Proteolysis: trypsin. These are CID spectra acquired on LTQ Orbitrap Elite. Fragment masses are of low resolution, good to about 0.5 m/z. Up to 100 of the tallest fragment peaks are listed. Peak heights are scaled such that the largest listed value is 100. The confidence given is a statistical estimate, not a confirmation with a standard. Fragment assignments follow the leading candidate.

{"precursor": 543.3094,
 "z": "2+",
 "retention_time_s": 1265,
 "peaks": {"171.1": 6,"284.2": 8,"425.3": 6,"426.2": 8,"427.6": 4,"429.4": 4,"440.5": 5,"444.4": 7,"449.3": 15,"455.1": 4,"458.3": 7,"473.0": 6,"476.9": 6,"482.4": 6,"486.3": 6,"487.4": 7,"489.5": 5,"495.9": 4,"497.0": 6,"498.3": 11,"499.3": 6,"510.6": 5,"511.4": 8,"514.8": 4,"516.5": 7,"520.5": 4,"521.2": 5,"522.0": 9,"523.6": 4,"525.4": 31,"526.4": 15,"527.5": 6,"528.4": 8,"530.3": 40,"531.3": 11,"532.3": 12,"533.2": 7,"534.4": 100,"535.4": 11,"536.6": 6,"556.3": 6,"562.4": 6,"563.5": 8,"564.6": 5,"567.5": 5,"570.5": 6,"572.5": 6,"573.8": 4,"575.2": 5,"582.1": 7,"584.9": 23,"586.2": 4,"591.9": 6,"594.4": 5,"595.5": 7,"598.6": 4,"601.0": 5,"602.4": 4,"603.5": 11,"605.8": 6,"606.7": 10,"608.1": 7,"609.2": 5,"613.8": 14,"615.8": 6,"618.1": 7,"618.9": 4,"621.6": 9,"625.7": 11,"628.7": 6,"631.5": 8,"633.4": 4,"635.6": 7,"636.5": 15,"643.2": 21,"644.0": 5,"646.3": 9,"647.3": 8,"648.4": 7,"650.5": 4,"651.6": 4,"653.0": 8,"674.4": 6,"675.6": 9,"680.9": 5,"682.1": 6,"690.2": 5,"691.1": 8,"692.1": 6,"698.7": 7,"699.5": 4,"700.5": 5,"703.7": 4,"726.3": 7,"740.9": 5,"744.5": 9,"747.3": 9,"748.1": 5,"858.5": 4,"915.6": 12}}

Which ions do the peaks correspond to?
[(530.3, "y5"), (643.2, "y6"), (744.5, "y7"), (858.5, "y8"), (915.6, "y9"), (171.1, "b2"), (556.3, "b6"), (425.3, "b5-H2O"), (426.2, "b5-NH3"), (534.4, "p-H2O^2"), (531.3, "y5+i")]

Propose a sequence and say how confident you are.
GLGNTLGNALR, 99%

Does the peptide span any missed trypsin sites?
No missed sites.

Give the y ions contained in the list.
y5, y6, y7, y8 and y9.

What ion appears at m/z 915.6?
What appears at m/z 915.6 is y9, namely the last 9 residues (GNTLGNALR), charge 1+.